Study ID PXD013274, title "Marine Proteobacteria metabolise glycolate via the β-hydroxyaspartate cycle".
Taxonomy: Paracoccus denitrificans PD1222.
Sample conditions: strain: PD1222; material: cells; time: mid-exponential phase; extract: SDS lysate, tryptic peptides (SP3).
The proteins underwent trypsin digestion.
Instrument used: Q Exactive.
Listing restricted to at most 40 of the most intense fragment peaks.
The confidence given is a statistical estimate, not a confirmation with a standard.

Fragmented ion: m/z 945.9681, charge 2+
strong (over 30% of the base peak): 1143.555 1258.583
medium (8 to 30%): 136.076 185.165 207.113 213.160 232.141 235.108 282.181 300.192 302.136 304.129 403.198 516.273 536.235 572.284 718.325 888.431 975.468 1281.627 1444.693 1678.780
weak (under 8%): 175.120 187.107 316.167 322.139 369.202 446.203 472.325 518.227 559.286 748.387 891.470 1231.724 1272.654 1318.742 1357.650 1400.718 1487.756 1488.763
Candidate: IVSFSVDPASGLSDFHGR
Match probability: 99%
Other contenders: none
Theoretical neutral mass: 1889.9272 Da
Error: -2.9 ppm
Cleavages seen: 13 of 17
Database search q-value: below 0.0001
Protein match: Succinate--CoA ligase [ADP-forming] subunit beta (sucC, A1AZH7)
Protein's organism: Paracoccus denitrificans
Order taken from the database: I1-V2, P8-A9, G11-L12, S13-D14
Peak assignments:
175.120  y1
232.141  y2
369.202  y3
516.273  y4
718.325  y6
888.431  y8
975.468  y9
1143.555  y11
572.284  y11^2+
1258.583  y12
1357.650  y13
1444.693  y14
1678.780  y16
213.160  b2
300.192  b3
748.387  b7
282.181  b3-H2O
185.165  a2
187.107  int VS
207.113  int SF-CO
235.108  int SF
302.136  int SVD
304.129  int SFS-H2O
322.139  int SFS